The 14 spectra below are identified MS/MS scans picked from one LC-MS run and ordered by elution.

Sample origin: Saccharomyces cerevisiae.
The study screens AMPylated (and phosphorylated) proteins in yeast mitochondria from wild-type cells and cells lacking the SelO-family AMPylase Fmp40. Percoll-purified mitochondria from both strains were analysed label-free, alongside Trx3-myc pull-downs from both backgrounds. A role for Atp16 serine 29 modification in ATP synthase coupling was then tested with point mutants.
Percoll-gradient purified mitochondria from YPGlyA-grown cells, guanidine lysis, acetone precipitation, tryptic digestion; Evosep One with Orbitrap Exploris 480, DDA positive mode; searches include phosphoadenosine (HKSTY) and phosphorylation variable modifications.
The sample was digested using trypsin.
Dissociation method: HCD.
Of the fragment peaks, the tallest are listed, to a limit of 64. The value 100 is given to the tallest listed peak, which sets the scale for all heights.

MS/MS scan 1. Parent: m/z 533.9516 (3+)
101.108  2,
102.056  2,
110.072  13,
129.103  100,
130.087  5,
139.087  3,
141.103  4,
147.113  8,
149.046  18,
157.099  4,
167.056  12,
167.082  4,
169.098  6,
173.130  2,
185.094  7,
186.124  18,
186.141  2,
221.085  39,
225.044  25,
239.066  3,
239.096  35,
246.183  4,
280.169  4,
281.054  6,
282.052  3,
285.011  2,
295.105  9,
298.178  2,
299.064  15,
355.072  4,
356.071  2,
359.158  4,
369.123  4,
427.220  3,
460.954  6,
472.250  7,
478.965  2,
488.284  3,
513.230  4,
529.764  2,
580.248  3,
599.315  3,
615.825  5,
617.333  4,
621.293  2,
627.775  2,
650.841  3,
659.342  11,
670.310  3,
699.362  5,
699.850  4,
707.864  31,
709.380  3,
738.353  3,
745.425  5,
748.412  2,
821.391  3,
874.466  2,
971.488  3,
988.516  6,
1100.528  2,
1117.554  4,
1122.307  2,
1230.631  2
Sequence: GKPSLENEKENQVK (firm, 99%)
Explained peaks: 101.108 immonium K; 102.056 immonium E; 129.103 y(1)-H2O; 130.087 y(1)-NH3; 147.113 y(1); 169.098 b(2)-NH3; 186.124 b(2); 246.183 y(2); 280.169 int PSL-H2O; 298.178 int PSL; 427.220 int PSLE; 472.250 y(12)^3+; 488.284 y(4); 599.315 y(5)-H2O; 615.825 y(10)^2+; 617.333 y(5); 659.342 y(11)^2+; 670.310 int PSLENE; 699.362 y(12)-NH3^2+; 707.864 y(12)^2+; 745.425 y(6); 874.466 y(7); 971.488 y(8)-NH3; 988.516 y(8); 1100.528 y(9)-NH3; 1117.554 y(9); 1230.631 y(10)

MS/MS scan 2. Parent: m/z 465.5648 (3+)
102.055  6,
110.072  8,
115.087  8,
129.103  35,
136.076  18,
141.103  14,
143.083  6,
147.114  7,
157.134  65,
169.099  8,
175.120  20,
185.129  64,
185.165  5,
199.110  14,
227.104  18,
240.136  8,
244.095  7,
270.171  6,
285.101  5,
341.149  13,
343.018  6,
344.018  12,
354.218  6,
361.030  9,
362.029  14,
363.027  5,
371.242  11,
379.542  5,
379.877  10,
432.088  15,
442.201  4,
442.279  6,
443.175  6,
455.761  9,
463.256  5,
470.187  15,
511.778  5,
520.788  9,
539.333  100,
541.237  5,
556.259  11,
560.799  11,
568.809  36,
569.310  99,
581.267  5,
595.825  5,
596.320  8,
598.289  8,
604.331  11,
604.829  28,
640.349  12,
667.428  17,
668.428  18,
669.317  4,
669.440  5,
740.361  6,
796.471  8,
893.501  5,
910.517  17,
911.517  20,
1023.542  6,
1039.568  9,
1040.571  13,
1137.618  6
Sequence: M[Oxidation]HSAIVNYSTQK (good, 90%)
Explained peaks: 110.072 immonium H; 129.103 y(1)-H2O; 136.076 immonium Y; 147.114 y(1); 285.101 b(2); 443.175 b(4); 463.256 y(4); 556.259 b(5); 740.361 y(6); 1023.542 y(9)

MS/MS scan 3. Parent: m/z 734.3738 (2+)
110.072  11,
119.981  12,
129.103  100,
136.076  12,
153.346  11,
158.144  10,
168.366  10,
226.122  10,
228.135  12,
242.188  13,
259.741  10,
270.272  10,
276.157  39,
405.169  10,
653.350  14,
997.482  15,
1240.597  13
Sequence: INDKNTEYTLKE (good, 90%)
Explained peaks: 136.076 immonium Y; 228.135 b(2); 276.157 y(2); 653.350 y(5); 997.482 y(8); 1240.597 y(10)

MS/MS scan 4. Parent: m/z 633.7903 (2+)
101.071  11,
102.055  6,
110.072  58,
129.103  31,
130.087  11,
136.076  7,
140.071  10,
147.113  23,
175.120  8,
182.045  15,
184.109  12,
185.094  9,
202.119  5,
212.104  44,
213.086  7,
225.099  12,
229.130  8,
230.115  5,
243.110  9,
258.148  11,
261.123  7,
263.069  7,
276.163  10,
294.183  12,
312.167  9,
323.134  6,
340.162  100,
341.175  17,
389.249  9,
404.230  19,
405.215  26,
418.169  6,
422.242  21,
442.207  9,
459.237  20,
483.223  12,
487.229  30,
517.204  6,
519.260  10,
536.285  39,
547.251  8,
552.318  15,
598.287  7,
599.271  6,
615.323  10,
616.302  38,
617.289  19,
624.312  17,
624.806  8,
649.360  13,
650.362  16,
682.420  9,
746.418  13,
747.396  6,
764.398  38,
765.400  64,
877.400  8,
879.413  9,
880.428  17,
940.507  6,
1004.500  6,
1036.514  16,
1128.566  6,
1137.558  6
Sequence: DM[Oxidation]SGNPIM[Oxidation]LEK (good, 90%)
Explained peaks: 102.055 immonium E; 129.103 y(1)-H2O; 130.087 y(1)-NH3; 147.113 y(1); 258.148 y(2)-H2O; 263.069 b(2); 459.237 y(8)^2+; 536.285 y(4); 649.360 y(5); 746.418 y(6); 940.507 y(9)-CH4SO; 1004.500 y(9)

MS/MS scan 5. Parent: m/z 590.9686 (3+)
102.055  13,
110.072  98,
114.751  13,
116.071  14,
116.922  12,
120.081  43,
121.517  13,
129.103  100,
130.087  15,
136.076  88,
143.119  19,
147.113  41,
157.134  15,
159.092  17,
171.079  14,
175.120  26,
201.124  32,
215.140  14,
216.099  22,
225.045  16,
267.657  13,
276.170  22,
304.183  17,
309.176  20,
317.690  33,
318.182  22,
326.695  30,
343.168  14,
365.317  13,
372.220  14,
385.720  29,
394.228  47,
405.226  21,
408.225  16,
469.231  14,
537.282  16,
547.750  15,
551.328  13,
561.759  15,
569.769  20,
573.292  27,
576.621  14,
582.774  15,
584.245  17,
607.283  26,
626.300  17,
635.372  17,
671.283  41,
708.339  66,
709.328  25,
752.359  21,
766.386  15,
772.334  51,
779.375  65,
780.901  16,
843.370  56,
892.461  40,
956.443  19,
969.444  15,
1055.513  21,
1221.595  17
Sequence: KATIHTYLATSDM[Oxidation]FR (firm, 99%)
Explained peaks: 110.072 immonium H; 120.081 immonium F; 136.076 immonium Y; 175.120 y(1); 267.657 b(5)-NH3^2+; 276.170 b(5)^2+; 317.690 b(6)-H2O^2+; 318.182 b(6)-NH3^2+; 326.695 b(6)^2+; 405.226 y(3)-CH4SO; 408.225 b(7)^2+; 469.231 y(3); 551.328 b(5); 584.245 y(4); 607.283 y(5)-CH4SO; 671.283 y(5); 708.339 y(6)-CH4SO; 772.334 y(6); 779.375 y(7)-CH4SO; 843.370 y(7); 892.461 y(8)-CH4SO; 956.443 y(8); 1055.513 y(9)-CH4SO

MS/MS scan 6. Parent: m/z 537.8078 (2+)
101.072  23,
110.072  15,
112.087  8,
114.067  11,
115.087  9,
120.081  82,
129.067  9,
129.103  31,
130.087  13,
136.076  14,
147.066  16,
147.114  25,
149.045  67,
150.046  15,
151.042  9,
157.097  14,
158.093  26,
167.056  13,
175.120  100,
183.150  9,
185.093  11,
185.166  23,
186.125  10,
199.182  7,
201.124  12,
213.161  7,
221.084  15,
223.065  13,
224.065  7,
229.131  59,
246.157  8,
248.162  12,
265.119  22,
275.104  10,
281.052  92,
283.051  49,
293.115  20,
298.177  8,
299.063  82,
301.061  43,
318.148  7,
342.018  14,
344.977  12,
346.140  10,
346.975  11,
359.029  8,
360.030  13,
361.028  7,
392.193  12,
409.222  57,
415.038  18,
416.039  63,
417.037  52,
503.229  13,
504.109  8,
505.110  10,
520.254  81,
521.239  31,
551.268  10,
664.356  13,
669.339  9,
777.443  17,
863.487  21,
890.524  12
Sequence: SPLLLTSSEK (good, 90%)
Explained peaks: 129.103 y(1)-H2O; 130.087 y(1)-NH3; 147.114 y(1); 157.097 a(2); 185.093 b(2); 298.177 b(3); 551.268 y(5); 664.356 y(6); 777.443 y(7); 890.524 y(8)

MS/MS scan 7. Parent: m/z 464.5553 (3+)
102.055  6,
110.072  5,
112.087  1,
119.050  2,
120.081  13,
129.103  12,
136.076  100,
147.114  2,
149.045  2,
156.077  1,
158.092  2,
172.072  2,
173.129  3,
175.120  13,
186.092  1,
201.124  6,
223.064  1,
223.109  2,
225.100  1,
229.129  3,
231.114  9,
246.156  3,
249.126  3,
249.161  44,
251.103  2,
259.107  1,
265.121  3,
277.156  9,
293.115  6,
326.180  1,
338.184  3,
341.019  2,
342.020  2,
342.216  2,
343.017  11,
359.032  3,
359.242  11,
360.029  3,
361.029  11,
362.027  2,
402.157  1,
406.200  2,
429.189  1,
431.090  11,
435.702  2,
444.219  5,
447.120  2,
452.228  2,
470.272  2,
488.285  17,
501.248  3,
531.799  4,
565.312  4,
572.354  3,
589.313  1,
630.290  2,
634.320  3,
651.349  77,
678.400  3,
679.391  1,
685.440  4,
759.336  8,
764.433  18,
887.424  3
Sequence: EFDIKEEYYR (firm, 99%)
Explained peaks: 102.055 a(1); 112.087 immonium R-NH3; 120.081 immonium F; 136.076 immonium Y; 158.092 y(1)-NH3; 175.120 y(1); 249.126 a(2); 259.107 b(2)-H2O; 338.184 y(2); 435.702 y(6)-NH3^2+; 444.219 y(6)^2+; 501.248 y(3); 630.290 y(4); 759.336 y(5); 887.424 y(6)
Probable second peptide in the scan: YLYEIAR, charge 2, m/z 464.25; its peaks: 246.156 y(2); 277.156 b(2); 359.242 y(3); 488.285 y(4); 651.349 y(5); 764.433 y(6)

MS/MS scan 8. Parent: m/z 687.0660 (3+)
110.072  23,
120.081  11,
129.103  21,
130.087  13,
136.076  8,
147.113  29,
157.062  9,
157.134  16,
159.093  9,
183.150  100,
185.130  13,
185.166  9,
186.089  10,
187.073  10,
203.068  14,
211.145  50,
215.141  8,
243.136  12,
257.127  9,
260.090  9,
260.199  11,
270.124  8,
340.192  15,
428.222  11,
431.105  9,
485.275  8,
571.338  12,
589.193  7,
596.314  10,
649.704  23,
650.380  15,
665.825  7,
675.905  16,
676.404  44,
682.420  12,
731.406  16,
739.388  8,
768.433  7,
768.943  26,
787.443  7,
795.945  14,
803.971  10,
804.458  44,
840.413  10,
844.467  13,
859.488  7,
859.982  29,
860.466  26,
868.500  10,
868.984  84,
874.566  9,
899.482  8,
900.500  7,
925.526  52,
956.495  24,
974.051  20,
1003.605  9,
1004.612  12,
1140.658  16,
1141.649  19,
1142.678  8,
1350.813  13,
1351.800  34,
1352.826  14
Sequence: IPIEAGQPLHETRPFLIK (firm, 99%)
Explained peaks: 110.072 immonium H; 120.081 immonium F; 129.103 y(1)-H2O; 130.087 y(1)-NH3; 147.113 y(1); 183.150 a(2); 211.145 b(2); 257.127 int AGQ; 260.199 y(2); 340.192 int PIE; 675.905 y(11)^2+; 731.406 y(12)-NH3^2+; 768.433 y(13)^2+; 803.971 y(14)^2+; 859.488 y(15)-H2O^2+; 859.982 y(15)-NH3^2+; 868.500 y(15)^2+; 874.566 y(7); 900.500 b(16)^2+; 1003.605 y(8); 1140.658 y(9); 1350.813 y(11)

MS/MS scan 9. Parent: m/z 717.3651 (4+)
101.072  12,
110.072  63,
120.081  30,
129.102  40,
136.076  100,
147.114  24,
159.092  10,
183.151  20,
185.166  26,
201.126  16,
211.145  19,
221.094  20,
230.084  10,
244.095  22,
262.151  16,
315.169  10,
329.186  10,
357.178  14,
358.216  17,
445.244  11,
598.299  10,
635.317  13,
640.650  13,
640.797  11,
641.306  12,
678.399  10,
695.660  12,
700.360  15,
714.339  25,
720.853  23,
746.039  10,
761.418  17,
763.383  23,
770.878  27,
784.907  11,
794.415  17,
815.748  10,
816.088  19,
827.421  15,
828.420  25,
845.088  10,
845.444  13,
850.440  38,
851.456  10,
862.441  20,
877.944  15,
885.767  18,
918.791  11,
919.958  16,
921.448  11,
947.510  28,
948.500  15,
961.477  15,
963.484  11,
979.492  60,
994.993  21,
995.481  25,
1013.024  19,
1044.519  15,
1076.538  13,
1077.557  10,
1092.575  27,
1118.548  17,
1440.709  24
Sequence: LVADRNTHDEEFLIHEWSVTAAGQK (good, 90%); else YGISPLFVSM[Oxidation]VSKPSEQHVQIMESR as its M+1 isotope (speculative, 5%)
The fragments do not clearly separate these candidates.
Explained peaks for the leading candidate: 101.072 immonium Q; 110.072 immonium H; 120.081 immonium F; 129.102 y(1)-H2O; 147.114 y(1); 159.092 immonium W; 185.166 a(2); 315.169 y(3)-NH3; 329.186 y(7)-NH3^2+; 445.244 b(8)-H2O^2+; 598.299 y(11)-H2O^2+; 640.650 b(16)^3+; 640.797 b(11)^2+; 714.339 b(12)^2+; 761.418 y(8); 770.878 b(13)^2+; 784.907 y(14)-H2O^2+; 827.421 b(14)^2+; 947.510 y(9); 1044.519 b(17)-H2O^2+; 1076.538 y(10)

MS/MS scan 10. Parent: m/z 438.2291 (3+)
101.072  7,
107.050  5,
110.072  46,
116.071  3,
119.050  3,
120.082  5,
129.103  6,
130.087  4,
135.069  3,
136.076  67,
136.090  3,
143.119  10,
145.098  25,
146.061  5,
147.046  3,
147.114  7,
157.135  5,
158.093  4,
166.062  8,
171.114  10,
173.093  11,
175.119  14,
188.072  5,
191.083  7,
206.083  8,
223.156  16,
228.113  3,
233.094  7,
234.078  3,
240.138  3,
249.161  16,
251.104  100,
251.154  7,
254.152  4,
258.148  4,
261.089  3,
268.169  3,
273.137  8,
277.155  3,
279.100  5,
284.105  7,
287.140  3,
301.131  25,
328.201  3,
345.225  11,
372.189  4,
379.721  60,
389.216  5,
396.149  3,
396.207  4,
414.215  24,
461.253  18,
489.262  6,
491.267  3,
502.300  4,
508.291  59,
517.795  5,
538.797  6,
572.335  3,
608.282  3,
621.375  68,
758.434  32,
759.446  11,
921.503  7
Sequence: DYLYHIYGLR (firm, 99%)
Explained peaks: 110.072 immonium H; 136.076 immonium Y; 143.119 int GL-CO; 158.093 y(1)-NH3; 171.114 int GL; 175.119 y(1); 223.156 int HI-CO; 249.161 int YL-CO; 251.104 a(2); 251.154 int HI; 261.089 b(2)-H2O; 273.137 int YH-CO; 277.155 int YL; 279.100 b(2); 301.131 int YH; 328.201 y(3)-NH3; 345.225 y(3); 379.721 y(6)^2+; 414.215 int LYH; 461.253 y(7)^2+; 491.267 y(4)-NH3; 508.291 y(4); 517.795 y(8)^2+; 621.375 y(5); 758.434 y(6); 921.503 y(7)

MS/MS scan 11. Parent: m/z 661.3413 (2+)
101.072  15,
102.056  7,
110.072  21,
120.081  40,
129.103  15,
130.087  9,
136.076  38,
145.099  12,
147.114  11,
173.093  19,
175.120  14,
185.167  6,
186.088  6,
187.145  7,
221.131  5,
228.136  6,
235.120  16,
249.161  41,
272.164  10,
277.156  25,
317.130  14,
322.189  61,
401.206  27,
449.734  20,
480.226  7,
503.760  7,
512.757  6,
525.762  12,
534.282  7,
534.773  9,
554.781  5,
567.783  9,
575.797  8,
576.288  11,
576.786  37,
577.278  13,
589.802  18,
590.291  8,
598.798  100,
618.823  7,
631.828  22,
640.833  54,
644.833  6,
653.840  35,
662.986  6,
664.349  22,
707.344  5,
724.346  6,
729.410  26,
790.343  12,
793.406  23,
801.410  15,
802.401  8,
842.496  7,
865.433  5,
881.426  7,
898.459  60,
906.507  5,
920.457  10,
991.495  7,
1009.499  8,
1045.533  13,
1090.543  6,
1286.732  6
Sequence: LYFPHNLDFR (firm, 99%)
Explained peaks: 110.072 immonium H; 120.081 immonium F; 136.076 immonium Y; 175.120 y(1); 249.161 a(2); 277.156 b(2); 322.189 y(2); 401.206 y(6)^2+; 449.734 y(7)^2+; 480.226 int HNLD; 577.278 int PHNLD; 664.349 y(5); 724.346 int PHNLDF; 801.410 y(6); 881.426 y(7)-NH3; 898.459 y(7); 1045.533 y(8)

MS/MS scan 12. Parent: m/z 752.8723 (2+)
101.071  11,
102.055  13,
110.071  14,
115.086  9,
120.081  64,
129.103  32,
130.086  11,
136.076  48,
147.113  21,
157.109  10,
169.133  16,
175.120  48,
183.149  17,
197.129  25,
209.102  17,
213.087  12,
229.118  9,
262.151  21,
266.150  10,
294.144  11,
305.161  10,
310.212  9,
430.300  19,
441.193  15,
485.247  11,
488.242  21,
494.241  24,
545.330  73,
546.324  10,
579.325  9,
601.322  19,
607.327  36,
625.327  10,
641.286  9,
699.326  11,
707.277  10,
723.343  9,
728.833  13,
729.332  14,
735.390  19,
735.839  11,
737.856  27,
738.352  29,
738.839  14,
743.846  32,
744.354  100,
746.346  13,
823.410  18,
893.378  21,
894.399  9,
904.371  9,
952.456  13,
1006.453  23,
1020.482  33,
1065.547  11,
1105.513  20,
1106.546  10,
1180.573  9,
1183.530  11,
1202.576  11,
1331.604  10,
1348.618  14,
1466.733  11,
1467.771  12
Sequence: RNEFGSLSEYFR (good, 90%)
Explained peaks: 102.055 immonium E; 120.081 immonium F; 136.076 immonium Y; 157.109 y(1)-H2O; 175.120 y(1); 305.161 y(2)-NH3; 485.247 y(3); 743.846 prec-H2O^2+; 744.354 prec-NH3^2+; 1020.482 b(9); 1105.513 y(9); 1183.530 b(10); 1331.604 y(11)-NH3; 1348.618 y(11)

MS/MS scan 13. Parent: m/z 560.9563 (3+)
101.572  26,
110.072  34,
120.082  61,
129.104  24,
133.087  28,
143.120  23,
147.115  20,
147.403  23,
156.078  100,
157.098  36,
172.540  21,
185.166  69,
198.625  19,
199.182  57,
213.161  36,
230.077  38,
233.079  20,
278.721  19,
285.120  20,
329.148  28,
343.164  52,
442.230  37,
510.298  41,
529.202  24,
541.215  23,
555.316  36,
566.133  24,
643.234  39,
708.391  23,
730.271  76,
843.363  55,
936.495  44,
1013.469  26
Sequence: IVDNIIGLLSNDEEH (firm, 99%)
Explained peaks: 110.072 immonium H; 156.078 y(1); 185.166 a(2); 213.161 b(2); 230.077 int DN; 285.120 y(2); 329.148 int VDN; 343.164 int DNI; 442.230 b(4); 555.316 b(5); 643.234 y(5); 708.391 b(7)-NH3; 730.271 y(6); 843.363 y(7); 1013.469 y(9)

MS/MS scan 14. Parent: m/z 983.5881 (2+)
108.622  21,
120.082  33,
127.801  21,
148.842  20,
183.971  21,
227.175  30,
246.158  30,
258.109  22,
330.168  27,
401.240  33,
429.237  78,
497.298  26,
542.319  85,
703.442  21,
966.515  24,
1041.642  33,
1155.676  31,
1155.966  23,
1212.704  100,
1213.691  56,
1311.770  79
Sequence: LTDVLIVGGGPAGLTLAASIK (good, 90%)
Explained peaks: 227.175 int LI; 330.168 b(3); 401.240 y(4)-NH3; 429.237 b(4); 542.319 b(5); 703.442 y(7); 1041.642 y(11); 1155.676 y(13); 1212.704 y(14); 1311.770 y(15)